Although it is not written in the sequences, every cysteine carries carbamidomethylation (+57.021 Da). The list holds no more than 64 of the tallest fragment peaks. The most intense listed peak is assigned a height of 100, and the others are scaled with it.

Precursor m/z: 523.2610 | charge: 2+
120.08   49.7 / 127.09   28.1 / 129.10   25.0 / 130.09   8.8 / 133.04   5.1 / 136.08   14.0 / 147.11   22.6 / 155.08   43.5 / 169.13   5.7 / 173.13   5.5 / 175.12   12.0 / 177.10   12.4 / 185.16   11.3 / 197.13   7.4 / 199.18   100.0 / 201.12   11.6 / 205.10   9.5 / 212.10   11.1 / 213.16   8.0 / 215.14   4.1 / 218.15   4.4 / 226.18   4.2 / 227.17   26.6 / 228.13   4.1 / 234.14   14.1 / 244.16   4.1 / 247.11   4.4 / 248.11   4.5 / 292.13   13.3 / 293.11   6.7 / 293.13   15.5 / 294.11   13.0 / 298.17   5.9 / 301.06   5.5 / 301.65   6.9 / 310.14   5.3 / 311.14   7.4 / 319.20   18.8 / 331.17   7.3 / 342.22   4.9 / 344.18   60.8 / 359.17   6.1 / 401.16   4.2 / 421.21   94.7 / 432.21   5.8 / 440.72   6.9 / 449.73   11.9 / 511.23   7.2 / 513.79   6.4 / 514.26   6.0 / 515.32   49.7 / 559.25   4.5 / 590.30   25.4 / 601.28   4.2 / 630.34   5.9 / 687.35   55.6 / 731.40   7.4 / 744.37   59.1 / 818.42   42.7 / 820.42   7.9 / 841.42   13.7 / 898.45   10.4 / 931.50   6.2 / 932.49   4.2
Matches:
1) FGPGPPCVSK (0.99)
Calculated monoisotopic mass: 1044.5063 Da; Mass error: +1.1 ppm; Source protein: Titin (Ttn, A2ASS6); Measured neutral mass: 1044.507 Da; Order not fixed by the main ion series: P6-V8
Explained peaks: 421.21 (y8++), 344.18 (y6++), 744.37 (y7), 687.35 (y6), 120.08 (imm(F)), 155.08 (int. GP), 127.09 (int. GP-CO), 590.30 (y5), 129.10 (y1-H2O), 147.11 (y1), 234.14 (y2), 841.42 (y8), 177.10 (a2), 449.73 (y9++), 212.10 (int. GPG), 898.45 (y9), 205.10 (b2), 130.09 (y1-NH3), 440.72 (y9-H2O++), 359.17 (b4), 133.04 (imm(C(cam)))

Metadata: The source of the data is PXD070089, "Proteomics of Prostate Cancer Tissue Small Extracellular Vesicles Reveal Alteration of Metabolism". Material from Mus musculus was analysed. Sample conditions: material: prostate tissue small extracellular vesicles; extract: ultracentrifugation with iodixanol density cushion. Proteins were cut into peptides with trypsin. Run on Q Exactive HF, fragmented with HCD.